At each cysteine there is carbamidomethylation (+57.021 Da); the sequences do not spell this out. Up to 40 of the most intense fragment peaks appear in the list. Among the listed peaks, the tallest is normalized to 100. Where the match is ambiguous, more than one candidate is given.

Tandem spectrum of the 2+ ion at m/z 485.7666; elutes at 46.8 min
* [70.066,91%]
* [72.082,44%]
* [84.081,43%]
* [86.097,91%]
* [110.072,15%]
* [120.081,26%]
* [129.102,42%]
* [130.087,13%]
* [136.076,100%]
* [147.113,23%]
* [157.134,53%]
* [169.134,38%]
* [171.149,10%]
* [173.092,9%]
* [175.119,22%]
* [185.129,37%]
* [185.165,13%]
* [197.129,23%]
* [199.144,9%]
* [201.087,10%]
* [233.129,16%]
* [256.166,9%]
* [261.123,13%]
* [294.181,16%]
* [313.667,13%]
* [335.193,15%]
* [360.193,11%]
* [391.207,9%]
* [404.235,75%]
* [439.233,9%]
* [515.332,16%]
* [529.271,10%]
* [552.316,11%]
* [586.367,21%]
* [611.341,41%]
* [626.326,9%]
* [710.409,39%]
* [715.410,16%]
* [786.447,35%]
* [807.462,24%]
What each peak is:
- y1, 147.113
- y3, 335.193
- y5, 611.341
- y6, 710.409
- y7, 807.462
- y7 2+, 404.235
- b2, 261.123
- b3, 360.193
- y1-H2O, 129.102
- y1-NH3, 130.087
- a2, 233.129
- int(PV-CO), 169.134
- int(PV), 197.129
- imm P, 70.066
- imm V, 72.082
- imm K-NH3, 84.081
- imm L/I, 86.097
- imm Y, 136.076
Assignment: YPVYLSTK 0.99
Chemical formula: C47H71N9O13; Intensity explained: 66%; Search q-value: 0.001; Measured neutral mass: 969.519 Da; Residues whose order the peaks leave open: Y4-L5, S6-T7
Probably co-isolated: ALAEAGLAVR (2+), giving y1 175.119, b2 185.129, b3 256.166, y5 515.332, y6 586.367, y7 715.410, y8 786.447

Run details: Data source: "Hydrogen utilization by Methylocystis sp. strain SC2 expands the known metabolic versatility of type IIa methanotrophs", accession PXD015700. The sample was sourced from Methylocystis hydrogenophila. Recorded for this sample: strain: SC2; material: cells. The peptides come from proteins digested with trypsin. MS instrument: Q Exactive.